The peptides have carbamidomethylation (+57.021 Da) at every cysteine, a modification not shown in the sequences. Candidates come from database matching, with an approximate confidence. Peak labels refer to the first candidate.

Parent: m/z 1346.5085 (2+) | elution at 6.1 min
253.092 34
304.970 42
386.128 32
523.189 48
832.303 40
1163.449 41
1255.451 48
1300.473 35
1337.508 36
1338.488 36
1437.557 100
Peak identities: y3 +HDD 386.13 | y4 +H 523.19 | y7 +GHD 832.30 | y10 +GHH 1163.45 | y11 +H 1300.47 | y12 +H 1437.56 | b12 1255.45 | parent-H2O++ 1337.51 | HD internal 253.09
Proposed peptide: IADSDSSPHDDDHHGHHGHDHHDD
Probability correct: 90%
Elemental formula: C107H142N40O44 | Calculated monoisotopic mass: 2691.0104 Da | Error: -2.9 ppm | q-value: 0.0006 | Protein's organism: Dreissena polymorpha | Precursor neutral mass: 2691.002 Da | Stretches of unproven order: I1-D12, G15-H17, G18-D20, H22-D24

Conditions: Source organism: Dreissena polymorpha. The proteins had been digested by trypsin. Instrument used: Q Exactive HF.